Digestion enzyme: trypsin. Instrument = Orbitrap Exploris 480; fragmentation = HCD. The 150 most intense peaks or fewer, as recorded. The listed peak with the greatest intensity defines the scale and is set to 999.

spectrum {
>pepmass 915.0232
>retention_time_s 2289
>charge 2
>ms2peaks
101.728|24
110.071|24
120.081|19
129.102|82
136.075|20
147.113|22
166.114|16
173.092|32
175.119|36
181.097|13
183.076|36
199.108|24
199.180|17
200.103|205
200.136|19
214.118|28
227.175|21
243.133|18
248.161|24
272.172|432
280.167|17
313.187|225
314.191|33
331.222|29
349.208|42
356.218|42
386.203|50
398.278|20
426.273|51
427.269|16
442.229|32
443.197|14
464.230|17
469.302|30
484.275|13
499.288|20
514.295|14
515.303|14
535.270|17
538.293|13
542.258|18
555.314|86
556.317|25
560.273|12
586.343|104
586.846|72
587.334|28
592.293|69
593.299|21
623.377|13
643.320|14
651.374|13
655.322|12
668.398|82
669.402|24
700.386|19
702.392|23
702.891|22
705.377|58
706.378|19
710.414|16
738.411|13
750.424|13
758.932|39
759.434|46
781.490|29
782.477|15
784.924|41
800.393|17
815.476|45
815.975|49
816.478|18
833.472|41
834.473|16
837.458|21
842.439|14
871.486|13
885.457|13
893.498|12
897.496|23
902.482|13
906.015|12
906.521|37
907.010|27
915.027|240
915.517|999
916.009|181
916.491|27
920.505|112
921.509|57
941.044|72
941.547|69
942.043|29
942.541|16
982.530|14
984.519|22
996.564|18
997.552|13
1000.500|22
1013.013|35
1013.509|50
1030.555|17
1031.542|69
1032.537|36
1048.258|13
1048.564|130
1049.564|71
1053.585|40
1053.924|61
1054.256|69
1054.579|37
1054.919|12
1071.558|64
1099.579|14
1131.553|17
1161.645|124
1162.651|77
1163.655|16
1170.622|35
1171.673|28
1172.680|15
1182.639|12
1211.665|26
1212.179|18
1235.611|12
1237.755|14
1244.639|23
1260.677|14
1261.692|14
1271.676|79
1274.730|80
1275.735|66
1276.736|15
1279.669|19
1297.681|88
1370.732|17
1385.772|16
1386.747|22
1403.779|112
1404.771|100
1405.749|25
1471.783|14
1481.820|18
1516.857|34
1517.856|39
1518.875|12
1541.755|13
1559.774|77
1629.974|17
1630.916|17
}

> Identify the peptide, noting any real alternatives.
AQLIELIQSKLGADTTK
Confidence: 0.99

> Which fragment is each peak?
y1-H2O at 129.10; y1 at 147.11; b2-NH3 at 183.08; internal LI-CO at 199.18; b2 at 200.10; internal LI at 227.18; internal IE at 243.13; y2 at 248.16; b3 at 313.19; b3 isotope at 314.19; y3 at 349.21; internal LIE at 356.22; a4 at 398.28; b4 at 426.27; y4 at 464.23; internal LIEL at 469.30; internal QLIE at 484.28; y5 at 535.27; b5 at 555.31; b5 isotope at 556.32; y6 at 592.29; y6 isotope at 593.30; b6-NH3 at 651.37; b6 at 668.40; b6 isotope at 669.40; y13++ at 702.39; y13++ isotope at 702.89; y7 at 705.38; y7 isotope at 706.38; y14-NH3++ at 750.42; y14++ at 758.93; y14++ isotope at 759.43; y15++ at 815.48; y15++ isotope at 815.98; y15++ 2nd isotope at 816.48; y8 at 833.47; y8 isotope at 834.47; parent-H2O++ at 906.02; parent++ at 915.03; y9 at 920.51; y9 isotope at 921.51; b9 at 996.56; y10-H2O at 1030.56; y10-NH3 at 1031.54; y10-NH3 isotope at 1032.54; y10 at 1048.56; y10 isotope at 1049.56; y11 at 1161.65; y11 isotope at 1162.65; y11 2nd isotope at 1163.66; b11 at 1237.76; y12 at 1274.73; y12 isotope at 1275.74; y12 2nd isotope at 1276.74; y13-H2O at 1385.77; y13-NH3 at 1386.75; y13 at 1403.78; y13 isotope at 1404.77; y14 at 1516.86; y14 isotope at 1517.86
Likely interfering peptide: FDPTVTVSFHLTVDPR [z=2] - y1 at 175.12; y2 at 272.17; b5 at 560.27; y7 at 837.46; y8 at 984.52; y9 at 1071.56; b10 at 1131.55; y10 at 1170.62; b11 at 1244.64; y11 at 1271.68; y13 at 1471.78; b14 at 1559.77